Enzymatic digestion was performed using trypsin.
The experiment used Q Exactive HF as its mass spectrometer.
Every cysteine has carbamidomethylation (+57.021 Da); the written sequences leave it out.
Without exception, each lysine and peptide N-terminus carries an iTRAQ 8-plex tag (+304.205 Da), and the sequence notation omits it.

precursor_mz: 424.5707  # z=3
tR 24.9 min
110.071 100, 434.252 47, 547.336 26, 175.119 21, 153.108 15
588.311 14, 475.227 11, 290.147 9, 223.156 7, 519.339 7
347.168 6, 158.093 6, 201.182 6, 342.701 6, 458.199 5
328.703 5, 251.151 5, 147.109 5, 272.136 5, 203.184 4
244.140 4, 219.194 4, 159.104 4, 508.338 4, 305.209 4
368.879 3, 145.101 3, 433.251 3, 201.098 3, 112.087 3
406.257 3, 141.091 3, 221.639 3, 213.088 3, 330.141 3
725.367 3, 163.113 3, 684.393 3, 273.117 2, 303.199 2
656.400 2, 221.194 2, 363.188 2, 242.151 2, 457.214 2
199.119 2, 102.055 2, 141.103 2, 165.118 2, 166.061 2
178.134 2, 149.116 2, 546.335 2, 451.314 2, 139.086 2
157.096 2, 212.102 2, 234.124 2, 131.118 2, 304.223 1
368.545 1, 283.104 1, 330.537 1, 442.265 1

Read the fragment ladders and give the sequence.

In neutral form, the 3+ precursor at m/z 424.5707 has a mass of 1270.690 Da.

Start at 19.018 (water plus a proton) and follow the y series from the C-terminus:
y1 175.119: +156.101 = R
y2 290.147: +115.028 = a mass that would fit D
y3 347.168: +57.021 = G
y4 475.227: +128.059 = Q
y5 588.311: +113.084 = L/I
y6 725.367: +137.056 = H
Difference between MH+ and the last y ion: 546.33 = a gap consistent with E + L/I, after taking off the terminal +304.21

Here is the b series, read from the N-terminus and starting from a proton (1.007):
b1 434.252: +433.245 = E with the terminal +304.21
b2 547.336: +113.084 = L/I
b3 684.393: +137.057 = H

Putting the steps together: ELHLQG<gap 115.028>R. This is not a full sequence. L is written for L/I.

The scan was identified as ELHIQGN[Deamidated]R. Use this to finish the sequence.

Gap 115.028 -> N[Deamidated] (115.027)
The peptide's calculated mass is 1270.694 Da.

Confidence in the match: 0.95
Assigned peaks:
175.119 → y1 +R
290.147 → y2 +N[Deamidated]
347.168 → y3 +G
475.227 → y4 +Q
588.311 → y5 +I
725.367 → y6 +H
363.188 → y6++
434.252 → b1 +E
547.336 → b2 +L
684.393 → b3 +H
342.701 → b3++
158.093 → y1-NH3
272.136 → y2-H2O
273.117 → y2-NH3
330.141 → y3-NH3
457.214 → y4-H2O
458.199 → y4-NH3
406.257 → a1
519.339 → a2
656.400 → a3
223.156 → int LH-CO
242.151 → int IQ
251.151 → int LH
102.055 → immonium E
110.071 → immonium H
112.087 → immonium R-NH3